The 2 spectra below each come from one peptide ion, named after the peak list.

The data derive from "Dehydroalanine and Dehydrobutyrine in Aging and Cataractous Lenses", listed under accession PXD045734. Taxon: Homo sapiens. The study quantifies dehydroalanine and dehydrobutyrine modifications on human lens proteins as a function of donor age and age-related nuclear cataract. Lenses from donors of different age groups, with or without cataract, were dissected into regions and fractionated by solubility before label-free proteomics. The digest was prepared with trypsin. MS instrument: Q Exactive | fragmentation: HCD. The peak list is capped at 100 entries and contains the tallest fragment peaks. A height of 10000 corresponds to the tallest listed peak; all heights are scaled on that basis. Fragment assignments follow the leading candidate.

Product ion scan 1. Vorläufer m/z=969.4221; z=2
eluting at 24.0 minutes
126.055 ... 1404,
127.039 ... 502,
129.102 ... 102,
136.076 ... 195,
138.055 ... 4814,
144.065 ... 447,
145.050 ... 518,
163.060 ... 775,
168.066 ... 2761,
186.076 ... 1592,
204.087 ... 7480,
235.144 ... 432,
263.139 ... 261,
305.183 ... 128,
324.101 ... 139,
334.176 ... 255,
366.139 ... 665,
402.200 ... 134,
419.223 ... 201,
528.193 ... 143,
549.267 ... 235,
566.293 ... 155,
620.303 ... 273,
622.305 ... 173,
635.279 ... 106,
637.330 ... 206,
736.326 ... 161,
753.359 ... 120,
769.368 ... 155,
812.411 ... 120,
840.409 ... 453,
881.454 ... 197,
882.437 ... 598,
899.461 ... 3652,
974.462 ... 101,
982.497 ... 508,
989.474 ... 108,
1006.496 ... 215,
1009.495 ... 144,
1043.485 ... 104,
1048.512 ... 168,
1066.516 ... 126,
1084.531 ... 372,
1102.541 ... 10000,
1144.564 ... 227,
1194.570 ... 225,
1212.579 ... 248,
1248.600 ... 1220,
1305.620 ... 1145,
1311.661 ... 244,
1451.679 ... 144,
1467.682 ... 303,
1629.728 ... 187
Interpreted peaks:
305.183 y_3
419.223 y_4
566.293 y_5
637.330 y_6
263.139 b_2
334.176 b_3
753.359 b_7
129.102 y_1-H2O
402.200 y_4-NH3
549.267 y_5-NH3
620.303 y_6-NH3
635.279 b_6-NH3
736.326 b_7-NH3
235.144 a_2
138.055 ox HexNAc fragment
144.065 ox HexNAc fragment
168.066 ox HexNAc-2H2O
186.076 ox HexNAc-H2O
204.087 ox HexNAc
366.139 ox HexHexNAc
528.193 ox Hex2HexNAc
899.461 Y0
1102.541 Y1
1248.600 Y1+Fuc
1305.620 Y2
1451.679 Y2+Fuc
1467.682 Y3
1629.728 Y4
136.076 Y immonium
Interpretation: YVAFN[Glycan:HexNAc2Hex3Fuc1]GTK [highly likely, 90%]

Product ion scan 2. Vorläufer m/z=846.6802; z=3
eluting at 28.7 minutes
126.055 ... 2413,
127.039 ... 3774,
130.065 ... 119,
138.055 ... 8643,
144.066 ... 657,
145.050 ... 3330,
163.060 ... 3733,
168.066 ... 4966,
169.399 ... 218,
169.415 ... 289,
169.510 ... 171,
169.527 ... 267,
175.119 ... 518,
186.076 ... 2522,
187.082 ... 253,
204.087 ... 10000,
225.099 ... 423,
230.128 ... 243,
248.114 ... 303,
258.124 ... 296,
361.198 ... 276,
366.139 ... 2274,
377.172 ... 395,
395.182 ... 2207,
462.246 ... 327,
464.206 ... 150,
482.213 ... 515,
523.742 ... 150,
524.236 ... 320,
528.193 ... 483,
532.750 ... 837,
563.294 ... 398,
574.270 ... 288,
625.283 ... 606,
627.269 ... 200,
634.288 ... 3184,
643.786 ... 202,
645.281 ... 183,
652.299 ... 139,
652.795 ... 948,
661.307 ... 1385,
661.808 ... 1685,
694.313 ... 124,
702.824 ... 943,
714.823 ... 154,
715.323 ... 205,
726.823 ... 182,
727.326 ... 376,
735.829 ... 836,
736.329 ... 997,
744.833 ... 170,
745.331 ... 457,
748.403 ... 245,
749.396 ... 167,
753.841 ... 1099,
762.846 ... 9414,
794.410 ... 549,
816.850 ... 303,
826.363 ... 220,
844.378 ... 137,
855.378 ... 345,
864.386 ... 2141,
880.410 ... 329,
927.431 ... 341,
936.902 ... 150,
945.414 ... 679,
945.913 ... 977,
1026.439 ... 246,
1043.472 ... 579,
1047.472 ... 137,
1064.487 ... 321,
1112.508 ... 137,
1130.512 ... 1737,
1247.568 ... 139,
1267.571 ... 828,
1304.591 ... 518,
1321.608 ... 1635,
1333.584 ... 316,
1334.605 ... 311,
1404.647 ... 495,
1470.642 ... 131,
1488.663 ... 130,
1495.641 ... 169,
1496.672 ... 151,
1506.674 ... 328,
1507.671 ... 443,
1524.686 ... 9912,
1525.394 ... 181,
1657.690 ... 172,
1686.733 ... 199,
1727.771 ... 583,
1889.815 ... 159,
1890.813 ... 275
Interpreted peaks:
175.119 y_1
361.198 y_2
462.246 y_3
563.294 y_4
927.431 y_7
1064.487 y_8
532.750 y_8++
258.124 b_2
395.182 b_3
482.213 b_4
645.281 b_5
1047.472 y_8-NH3
523.742 y_8-H2O++
524.236 y_8-NH3++
377.172 b_3-H2O
464.206 b_4-H2O
627.269 b_5-H2O
230.128 a_2
138.055 ox HexNAc fragment
144.066 ox HexNAc fragment
168.066 ox HexNAc-2H2O
186.076 ox HexNAc-H2O
204.087 ox HexNAc
366.139 ox HexHexNAc
528.193 ox Hex2HexNAc
661.307 Y0++
762.846 Y1++
864.386 Y2++
945.414 Y3++
1026.439 Y4++
1321.608 Y0
1524.686 Y1
1727.771 Y2
1889.815 Y3
225.099 internal HS
661.808 Y0++ isotope
945.913 Y3++ isotope
1890.813 Y3 isotope
Interpretation: AWHSYN[Glycan:HexNAc2Hex5]TTWR [highly likely, 90%]